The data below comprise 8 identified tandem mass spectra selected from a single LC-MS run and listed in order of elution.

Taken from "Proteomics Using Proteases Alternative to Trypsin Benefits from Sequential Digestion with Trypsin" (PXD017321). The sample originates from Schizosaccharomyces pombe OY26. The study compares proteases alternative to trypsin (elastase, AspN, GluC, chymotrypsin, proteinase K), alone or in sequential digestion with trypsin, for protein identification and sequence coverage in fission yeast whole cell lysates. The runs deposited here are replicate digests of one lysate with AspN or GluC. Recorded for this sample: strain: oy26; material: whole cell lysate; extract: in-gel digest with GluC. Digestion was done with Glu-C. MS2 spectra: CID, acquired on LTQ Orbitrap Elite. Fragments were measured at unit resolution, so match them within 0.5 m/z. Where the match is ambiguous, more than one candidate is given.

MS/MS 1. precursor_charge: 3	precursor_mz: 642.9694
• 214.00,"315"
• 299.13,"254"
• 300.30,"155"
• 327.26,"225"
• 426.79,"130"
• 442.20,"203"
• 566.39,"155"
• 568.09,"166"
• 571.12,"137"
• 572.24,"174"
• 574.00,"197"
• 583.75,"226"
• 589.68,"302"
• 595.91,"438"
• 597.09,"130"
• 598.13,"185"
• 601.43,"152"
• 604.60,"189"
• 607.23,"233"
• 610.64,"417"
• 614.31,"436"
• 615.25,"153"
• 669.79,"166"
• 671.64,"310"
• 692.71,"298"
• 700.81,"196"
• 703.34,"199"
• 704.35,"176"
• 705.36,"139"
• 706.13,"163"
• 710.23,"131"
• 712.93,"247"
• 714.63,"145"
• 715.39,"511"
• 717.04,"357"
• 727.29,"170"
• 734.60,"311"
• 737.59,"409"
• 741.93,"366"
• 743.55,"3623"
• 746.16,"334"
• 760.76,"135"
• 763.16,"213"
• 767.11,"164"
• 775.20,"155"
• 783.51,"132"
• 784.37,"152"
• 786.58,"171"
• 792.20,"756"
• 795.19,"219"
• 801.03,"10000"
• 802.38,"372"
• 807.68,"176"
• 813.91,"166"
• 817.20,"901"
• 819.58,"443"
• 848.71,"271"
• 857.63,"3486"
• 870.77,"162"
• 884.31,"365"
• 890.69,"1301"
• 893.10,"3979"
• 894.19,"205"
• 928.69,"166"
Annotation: y10²⁺ 614.31, y13²⁺ +GSN 743.55, y14²⁺ +D 801.03, y15²⁺ +L 857.63, y16²⁺ +A 893.10, b3 +AAA 214.00, b4 +L 327.26, b5 +D 442.20, b16²⁺ 817.20, b17²⁺ +F 890.69
Rank 1: AAALDGSNPDHARQDLFE
Assignment confidence: very high, 99%
Modifications: none; Explained intensity: 66%; Cleavages seen: 7 of 17; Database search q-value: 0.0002; Organism: Schizosaccharomyces pombe

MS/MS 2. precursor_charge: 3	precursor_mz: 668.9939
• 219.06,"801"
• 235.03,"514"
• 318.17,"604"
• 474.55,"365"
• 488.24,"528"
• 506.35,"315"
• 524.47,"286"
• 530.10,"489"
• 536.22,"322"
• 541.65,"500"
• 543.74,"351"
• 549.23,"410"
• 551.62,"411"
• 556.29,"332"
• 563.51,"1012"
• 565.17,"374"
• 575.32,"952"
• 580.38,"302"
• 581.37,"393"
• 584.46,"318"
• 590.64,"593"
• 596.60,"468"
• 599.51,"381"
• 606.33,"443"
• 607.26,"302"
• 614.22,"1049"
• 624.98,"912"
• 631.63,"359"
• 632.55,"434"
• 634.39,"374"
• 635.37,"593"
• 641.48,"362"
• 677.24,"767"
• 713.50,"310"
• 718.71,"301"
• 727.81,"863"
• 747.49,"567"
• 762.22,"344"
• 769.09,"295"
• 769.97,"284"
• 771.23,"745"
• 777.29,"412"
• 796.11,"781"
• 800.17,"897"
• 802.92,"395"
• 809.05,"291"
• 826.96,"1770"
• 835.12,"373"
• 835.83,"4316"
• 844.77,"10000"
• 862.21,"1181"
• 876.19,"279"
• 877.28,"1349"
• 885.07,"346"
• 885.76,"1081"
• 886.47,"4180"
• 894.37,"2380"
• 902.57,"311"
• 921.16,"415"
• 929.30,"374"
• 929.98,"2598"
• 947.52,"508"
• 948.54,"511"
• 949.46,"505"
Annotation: y2 +SE 235.03, y9²⁺ 488.24, y13²⁺ 747.49, y15²⁺ +PP 844.77, y15³⁺ 563.51, y16²⁺ +V 894.37, b2 +AF 219.06, b8 902.57, b14²⁺ 800.17, b15²⁺ +A 835.83, b16²⁺ +T 885.76, y6-H2O 575.32, b16-H2O²⁺ or b16-NH3²⁺ 877.28
Rank 1: AFVPPKFDQPERDAATSE
Assignment confidence: very high, 99%
Modifications: none; Explained intensity: 44%; Cleavages seen: 8 of 17; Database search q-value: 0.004; Organism: Schizosaccharomyces pombe

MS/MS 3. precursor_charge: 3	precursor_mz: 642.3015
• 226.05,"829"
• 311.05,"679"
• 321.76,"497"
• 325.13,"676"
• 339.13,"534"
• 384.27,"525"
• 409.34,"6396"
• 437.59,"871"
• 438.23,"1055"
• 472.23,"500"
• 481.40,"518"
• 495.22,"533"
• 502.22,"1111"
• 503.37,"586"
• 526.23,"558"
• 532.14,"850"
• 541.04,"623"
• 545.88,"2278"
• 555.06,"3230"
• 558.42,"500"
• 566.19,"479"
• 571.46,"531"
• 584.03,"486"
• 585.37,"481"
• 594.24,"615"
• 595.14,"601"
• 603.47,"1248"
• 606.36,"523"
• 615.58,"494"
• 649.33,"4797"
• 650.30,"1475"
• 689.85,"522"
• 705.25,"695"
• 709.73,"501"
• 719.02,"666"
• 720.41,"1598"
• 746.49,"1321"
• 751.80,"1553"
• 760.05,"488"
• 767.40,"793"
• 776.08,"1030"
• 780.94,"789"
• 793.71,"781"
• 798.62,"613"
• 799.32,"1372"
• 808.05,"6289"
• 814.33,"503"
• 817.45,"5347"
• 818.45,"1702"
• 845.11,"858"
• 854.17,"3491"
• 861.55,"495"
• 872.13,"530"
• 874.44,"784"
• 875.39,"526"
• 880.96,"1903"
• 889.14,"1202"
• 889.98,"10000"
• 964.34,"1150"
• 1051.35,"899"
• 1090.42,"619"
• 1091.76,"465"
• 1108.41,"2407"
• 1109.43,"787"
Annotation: y2 +YE 311.05, y5 +PKL 649.33, y5²⁺ 325.13, y6 +A 720.41, y7 +P 817.45, y7²⁺ 409.34, y8 +G 874.44, y8²⁺ 438.23, y9²⁺ +S 481.40, y14²⁺ 760.05, y16²⁺ +GM 854.17, b9 964.34, b10 +S 1051.35, b11 +G 1108.41, b11²⁺ 555.06, b12²⁺ +P 603.47, b15²⁺ +APK 751.80, b16²⁺ +L 808.05, y16-H2O²⁺ 845.11, b11-H2O 1090.42, b11-H2O²⁺ 545.88, b12-H2O²⁺ 594.24, y5 13C 650.30, y7 13C 818.45, y8 13C 875.39, b11 13C 1109.43
Rank 1: AFGMHTFGDSGPAPKLYE
Assignment confidence: very high, 99%
Modifications: none; Explained intensity: 59%; Cleavages seen: 9 of 17; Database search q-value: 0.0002; Organism: Schizosaccharomyces pombe

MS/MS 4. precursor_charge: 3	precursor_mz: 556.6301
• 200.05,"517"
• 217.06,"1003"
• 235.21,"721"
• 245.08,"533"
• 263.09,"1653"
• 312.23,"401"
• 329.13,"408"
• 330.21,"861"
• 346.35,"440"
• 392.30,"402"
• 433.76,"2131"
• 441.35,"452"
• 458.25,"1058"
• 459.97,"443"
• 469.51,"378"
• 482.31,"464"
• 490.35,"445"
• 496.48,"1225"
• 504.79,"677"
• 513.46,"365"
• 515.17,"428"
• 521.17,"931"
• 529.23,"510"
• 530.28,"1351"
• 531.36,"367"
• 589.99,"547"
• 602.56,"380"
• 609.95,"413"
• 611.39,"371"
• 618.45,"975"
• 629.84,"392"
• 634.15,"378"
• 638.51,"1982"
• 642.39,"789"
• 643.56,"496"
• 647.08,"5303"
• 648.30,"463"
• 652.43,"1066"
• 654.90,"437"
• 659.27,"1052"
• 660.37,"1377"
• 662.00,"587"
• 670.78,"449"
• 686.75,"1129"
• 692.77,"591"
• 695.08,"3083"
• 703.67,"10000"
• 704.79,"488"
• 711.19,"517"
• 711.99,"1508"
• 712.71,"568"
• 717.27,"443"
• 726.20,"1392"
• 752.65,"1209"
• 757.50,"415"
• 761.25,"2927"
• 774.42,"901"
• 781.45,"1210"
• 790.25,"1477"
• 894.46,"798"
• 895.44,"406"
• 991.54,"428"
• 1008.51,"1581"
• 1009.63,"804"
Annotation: y3 +KQA 346.35, y4²⁺ +S 217.06, y6 +IN 660.37, y7 +N 774.42, y10²⁺ +KYL 589.99, y11²⁺ +N 647.08, y12²⁺ +I 703.67, y13²⁺ +D 761.25, b2 +FD 263.09, b4 +IN 490.35, b7 +KYL 894.46, b8 +N 1008.51, b8²⁺ 504.79, b11²⁺ +INS 662.00, b12²⁺ +K 726.20, b13²⁺ +Q 790.25, y5-H2O 529.23, y5-NH3 530.28, y6-H2O 642.39, b2-H2O 245.08, b8-NH3 991.54, a2 235.21, b10²⁺ or b5 618.45, y5-NH3 13C 531.36, b7 13C 895.44, b8 13C 1009.63
Rank 1: FDINKYLNINSKQA
Assignment confidence: very high, 99%
Modifications: none; Explained intensity: 56%; Cleavages seen: 10 of 13; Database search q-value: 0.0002; Organism: Schizosaccharomyces pombe

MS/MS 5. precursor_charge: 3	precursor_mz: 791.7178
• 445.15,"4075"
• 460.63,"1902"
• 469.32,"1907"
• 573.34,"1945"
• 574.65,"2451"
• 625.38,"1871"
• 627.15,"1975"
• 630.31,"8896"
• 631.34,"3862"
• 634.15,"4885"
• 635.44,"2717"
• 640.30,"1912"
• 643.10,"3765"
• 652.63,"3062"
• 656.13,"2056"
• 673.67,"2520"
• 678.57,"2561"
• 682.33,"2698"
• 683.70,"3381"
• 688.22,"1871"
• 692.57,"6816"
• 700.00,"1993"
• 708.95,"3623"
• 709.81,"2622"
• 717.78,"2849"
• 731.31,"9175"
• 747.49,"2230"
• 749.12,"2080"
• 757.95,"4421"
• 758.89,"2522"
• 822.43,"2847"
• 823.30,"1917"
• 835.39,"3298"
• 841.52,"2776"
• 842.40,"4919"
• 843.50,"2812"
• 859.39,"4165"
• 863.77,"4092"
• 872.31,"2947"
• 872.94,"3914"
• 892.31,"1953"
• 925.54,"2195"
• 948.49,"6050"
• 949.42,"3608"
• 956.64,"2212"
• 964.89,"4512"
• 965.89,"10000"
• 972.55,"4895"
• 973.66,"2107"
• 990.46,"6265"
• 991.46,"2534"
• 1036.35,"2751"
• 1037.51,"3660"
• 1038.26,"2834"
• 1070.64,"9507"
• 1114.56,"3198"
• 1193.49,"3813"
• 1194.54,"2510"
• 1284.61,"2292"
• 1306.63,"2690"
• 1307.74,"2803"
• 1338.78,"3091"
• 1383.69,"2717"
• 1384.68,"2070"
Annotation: y4 445.15, y5 +K 573.34, y6 +G 630.31, y7 +T 731.31, y8 +Q 859.39, y9 +M 990.46, y20²⁺ 1037.51, b12 1284.61, b12²⁺ 643.10, b13 +V 1383.69, b13²⁺ 692.57, b14²⁺ +M 757.95, b16²⁺ +QT 872.31, b18²⁺ +GK 964.89, y12-NH3 1306.63, b17-NH3²⁺ or b17-H2O²⁺ 892.31, y6 13C 631.34, y9 13C 991.46, b13 13C 1384.68
Rank 1: LWMGSHPSGPSFVMQTGKPLSE
Assignment confidence: high, 90%
Modifications: none; Explained intensity: 35%; Cleavages seen: 8 of 21; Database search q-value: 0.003; Organism: Schizosaccharomyces pombe

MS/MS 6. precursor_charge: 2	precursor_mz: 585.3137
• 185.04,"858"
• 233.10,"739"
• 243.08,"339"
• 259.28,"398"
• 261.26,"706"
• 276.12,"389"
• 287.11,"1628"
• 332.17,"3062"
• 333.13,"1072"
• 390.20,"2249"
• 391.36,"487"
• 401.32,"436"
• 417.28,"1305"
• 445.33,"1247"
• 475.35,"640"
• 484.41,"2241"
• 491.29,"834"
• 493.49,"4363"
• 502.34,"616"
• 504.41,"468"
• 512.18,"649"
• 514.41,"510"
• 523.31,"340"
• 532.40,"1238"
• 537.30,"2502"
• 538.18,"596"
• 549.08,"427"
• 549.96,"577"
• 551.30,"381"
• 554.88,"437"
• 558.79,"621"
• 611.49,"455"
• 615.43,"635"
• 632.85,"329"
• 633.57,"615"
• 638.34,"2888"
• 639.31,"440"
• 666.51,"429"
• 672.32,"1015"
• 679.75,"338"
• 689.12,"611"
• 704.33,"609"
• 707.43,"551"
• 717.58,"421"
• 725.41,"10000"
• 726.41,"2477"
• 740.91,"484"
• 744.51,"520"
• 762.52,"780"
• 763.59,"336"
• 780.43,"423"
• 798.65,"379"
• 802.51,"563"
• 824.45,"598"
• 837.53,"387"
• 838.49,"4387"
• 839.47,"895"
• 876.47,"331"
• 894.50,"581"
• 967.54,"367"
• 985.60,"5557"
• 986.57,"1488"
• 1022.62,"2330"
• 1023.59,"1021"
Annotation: y2 +KE 276.12, y4 +GG 390.20, y5 +F 537.30, y6 +T 638.34, y7 +S 725.41, y8 +L 838.49, y9 +F 985.60, y9²⁺ 493.49, y10²⁺ +L 549.96, b2 +AL 185.04, b3 +F 332.17, b4 +L 445.33, b5 +S 532.40, b7 +TF 780.43, b8 +G 837.53, b9 +G 894.50, b10 +K 1022.62, y7-H2O 707.43, y9-H2O 967.54, y9-H2O²⁺ 484.41, b5-H2O 514.41, b6-H2O 615.43, b7-H2O 762.52, b9-H2O 876.47, a4 417.28, a5 504.41, y4 13C 391.36, y5 13C 538.18, y6 13C 639.31, y7 13C 726.41, b7-H2O 13C 763.59, y8 13C 839.47, y9 13C 986.57, b10 13C 1023.59
Rank 1: ALFLSTFGGKE
Assignment confidence: very high, 99%
Modifications: none; Explained intensity: 77%; Cleavages seen: 10 of 10; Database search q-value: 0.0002; Organism: Schizosaccharomyces pombe

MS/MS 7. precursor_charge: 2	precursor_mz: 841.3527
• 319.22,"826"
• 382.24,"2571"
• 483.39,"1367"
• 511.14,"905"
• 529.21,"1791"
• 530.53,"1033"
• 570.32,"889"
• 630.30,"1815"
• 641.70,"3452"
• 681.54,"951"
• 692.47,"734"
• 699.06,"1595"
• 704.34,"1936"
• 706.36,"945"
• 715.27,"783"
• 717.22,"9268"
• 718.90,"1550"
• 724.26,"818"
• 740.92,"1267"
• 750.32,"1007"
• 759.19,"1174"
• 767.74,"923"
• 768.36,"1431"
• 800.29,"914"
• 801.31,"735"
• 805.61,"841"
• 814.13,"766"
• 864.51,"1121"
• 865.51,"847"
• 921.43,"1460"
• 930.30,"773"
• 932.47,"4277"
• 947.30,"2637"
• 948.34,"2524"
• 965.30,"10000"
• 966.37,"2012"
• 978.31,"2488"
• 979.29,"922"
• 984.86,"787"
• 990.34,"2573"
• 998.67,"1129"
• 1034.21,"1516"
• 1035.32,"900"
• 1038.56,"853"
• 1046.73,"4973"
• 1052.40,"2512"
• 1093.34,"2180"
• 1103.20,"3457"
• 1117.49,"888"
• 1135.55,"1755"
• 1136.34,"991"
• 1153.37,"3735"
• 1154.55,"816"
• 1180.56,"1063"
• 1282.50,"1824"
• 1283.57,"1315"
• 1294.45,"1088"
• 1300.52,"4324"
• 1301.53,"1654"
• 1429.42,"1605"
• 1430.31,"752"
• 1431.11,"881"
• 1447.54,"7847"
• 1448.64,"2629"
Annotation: y3 +FSE 382.24, y4 +F 529.21, y5 +T 630.30, y6 +S 717.22, y7 +F 864.51, y8 +G 921.43, y9 +G 978.31, y10 +D 1093.34, y11 +S 1180.56, y12 +N 1294.45, b7 704.34, b10 +GGF 965.30, b11 +S 1052.40, b12 +T 1153.37, b13 +F 1300.52, b14 +F 1447.54, y4-H2O 511.14, b9-H2O 800.29, b10-H2O 947.30, b12-H2O 1135.55, b13-H2O 1282.50, b14-H2O 1429.42, b10 13C 966.37, y9 13C 979.29, b12 13C 1154.55, b13-H2O 13C 1283.57, b13 13C 1301.53, b14-H2O 13C 1430.31, b14 13C 1448.64
Rank 1: TASQNSDGGFSTFFSE
Assignment confidence: very high, 99%
Modifications: none; Explained intensity: 60%; Cleavages seen: 11 of 15; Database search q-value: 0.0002; Organism: Schizosaccharomyces pombe

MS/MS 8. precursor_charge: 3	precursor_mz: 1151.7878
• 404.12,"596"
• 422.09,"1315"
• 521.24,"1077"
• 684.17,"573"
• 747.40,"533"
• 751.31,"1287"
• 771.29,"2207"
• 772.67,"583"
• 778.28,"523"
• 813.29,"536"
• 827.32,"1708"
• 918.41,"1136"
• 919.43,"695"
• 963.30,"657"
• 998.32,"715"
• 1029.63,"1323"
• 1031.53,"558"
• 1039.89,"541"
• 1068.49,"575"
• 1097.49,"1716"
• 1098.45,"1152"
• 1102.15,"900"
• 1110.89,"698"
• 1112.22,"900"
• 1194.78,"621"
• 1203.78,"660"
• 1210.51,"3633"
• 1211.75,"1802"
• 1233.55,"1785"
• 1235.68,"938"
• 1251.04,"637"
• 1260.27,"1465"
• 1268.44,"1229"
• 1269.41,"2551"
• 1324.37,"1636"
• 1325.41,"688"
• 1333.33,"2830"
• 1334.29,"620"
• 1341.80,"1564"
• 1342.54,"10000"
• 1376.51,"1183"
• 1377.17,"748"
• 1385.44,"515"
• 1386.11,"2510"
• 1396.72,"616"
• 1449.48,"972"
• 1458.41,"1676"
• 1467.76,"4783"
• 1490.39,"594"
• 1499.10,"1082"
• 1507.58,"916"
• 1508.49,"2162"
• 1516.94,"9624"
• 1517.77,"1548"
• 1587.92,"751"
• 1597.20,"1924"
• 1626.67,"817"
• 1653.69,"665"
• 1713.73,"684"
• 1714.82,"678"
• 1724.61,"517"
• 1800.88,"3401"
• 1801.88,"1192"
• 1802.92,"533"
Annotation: y3 +C(cam)NE 422.09, y4 +V 521.24, y5 +Y 684.17, y6 +S 771.29, y7 +F 918.41, y8 +L 1031.53, y10 +SD 1233.55, y11 +Y 1396.72, y13 +DD 1626.67, y14 +S 1713.73, y15 +S 1800.88, b6 751.31, b8 +SC(cam) 998.32, b9 +V 1097.49, b10 +I 1210.51, b13²⁺ +NDD 778.28, b14²⁺ +V 827.32, b18²⁺ 1029.63, b19²⁺ +Y 1110.89, b22²⁺ +SDL 1268.44, b24²⁺ +FS 1385.44, b26²⁺ +YV 1516.94, y3-H2O 404.12, b19-H2O²⁺ 1102.15, b23-H2O²⁺ 1333.33, b24-H2O²⁺ 1376.51, b26-H2O²⁺ 1507.58, y7 13C 919.43, b9 13C 1098.45, y14 13C 1714.82, y15 13C 1801.88
Rank 1: C(cam)MDSTRSC(cam)VINDDVSSDDYSDLFSYVC(cam)NE
Assignment confidence: very high, 99%
Modifications: carbamidomethylation on C1, carbamidomethylation on C8 and carbamidomethylation on C27; Explained intensity: 50%; Cleavages seen: 16 of 28; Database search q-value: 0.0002; Organism: Schizosaccharomyces pombe